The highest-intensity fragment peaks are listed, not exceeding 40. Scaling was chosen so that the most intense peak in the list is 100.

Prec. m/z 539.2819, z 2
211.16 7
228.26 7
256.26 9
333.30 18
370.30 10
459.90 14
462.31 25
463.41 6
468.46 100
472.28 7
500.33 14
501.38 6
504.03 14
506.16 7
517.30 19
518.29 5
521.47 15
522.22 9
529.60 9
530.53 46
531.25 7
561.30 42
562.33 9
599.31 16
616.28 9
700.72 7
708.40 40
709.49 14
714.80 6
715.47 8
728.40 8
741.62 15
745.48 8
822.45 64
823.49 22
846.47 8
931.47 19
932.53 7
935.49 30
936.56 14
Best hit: AALNFVEGEK [99%]
Chemical formula: C48H76N12O16
Calculated monoisotopic mass: 1076.5502 Da
Mass error: -0.9 ppm
Intensity explained: 83%
Bond coverage: 8 of 9
Fragment matches:
211.16 7 ?
228.26 7 a3
256.26 9 b3
333.30 18 y3
370.30 10 b4
459.90 14 ?
462.31 25 y4
463.41 6 y4 iso1
468.46 100 y8++
472.28 7 ?
500.33 14 b5-NH3
501.38 6 b5-NH3 iso1
504.03 14 y9++
506.16 7 ?
517.30 19 b5
518.29 5 b5 iso1
521.47 15 ?
522.22 9 ?
529.60 9 ?
530.53 46 prec-H2O++
531.25 7 ?
561.30 42 y5
562.33 9 y5 iso1
599.31 16 b6-NH3
616.28 9 b6
700.72 7 ?
708.40 40 y6
709.49 14 y6 iso1
714.80 6 ?
715.47 8 ?
728.40 8 b7-NH3
741.62 15 ?
745.48 8 b7
822.45 64 y7
823.49 22 y7 iso1
846.47 8 ?
931.47 19 b9
932.53 7 b9 iso1
935.49 30 y8
936.56 14 y8 iso1

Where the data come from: The study covers Bathymodiolus thermophilus and Bathymodiolus azoricus. Recorded for this sample: material: gill tissue. Digestion was done with trypsin. MS2 resolution: low (0.5 m/z tolerance).